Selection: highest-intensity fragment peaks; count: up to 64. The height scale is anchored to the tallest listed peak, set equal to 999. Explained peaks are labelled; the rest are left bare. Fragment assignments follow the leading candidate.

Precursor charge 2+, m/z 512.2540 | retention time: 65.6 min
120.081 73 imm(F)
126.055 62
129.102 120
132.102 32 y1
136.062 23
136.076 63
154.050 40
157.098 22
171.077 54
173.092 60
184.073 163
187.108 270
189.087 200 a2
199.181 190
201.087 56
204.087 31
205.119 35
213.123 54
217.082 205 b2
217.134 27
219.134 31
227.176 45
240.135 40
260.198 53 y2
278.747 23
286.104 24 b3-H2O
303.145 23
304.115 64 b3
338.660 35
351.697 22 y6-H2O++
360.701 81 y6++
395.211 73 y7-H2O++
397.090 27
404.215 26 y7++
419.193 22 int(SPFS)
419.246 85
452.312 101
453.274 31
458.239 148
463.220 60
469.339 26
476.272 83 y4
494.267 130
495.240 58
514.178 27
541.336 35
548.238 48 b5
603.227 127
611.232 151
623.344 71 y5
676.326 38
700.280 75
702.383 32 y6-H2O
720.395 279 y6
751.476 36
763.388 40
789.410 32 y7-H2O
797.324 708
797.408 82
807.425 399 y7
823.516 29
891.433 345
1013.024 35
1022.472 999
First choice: SESPFSEKL [0.99]
Modifications: none
Calculated monoisotopic mass: 1022.4920 Da
Precursor mass error: +1.4 ppm
Bonds covered: 6 of 8
Protein match: Zinc finger and SCAN domain-containing protein 20 (ZSCAN20, P17040)
Species: Homo sapiens
Observed mass: 1022.493 Da
Residues whose order the peaks leave open: S1-E2, S6-E7

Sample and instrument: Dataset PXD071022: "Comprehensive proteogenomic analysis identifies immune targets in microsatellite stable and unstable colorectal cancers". The sample comes from Homo sapiens. The sample: material: primary tumor tissue (colon); clinical group: colorectal adenocarcinoma; extract: HLA class I peptides (W6/32 immunoprecipitation). Keep in mind that nobody digested this sample with a protease before measuring it. Mass spectrometer used: Orbitrap Ascend.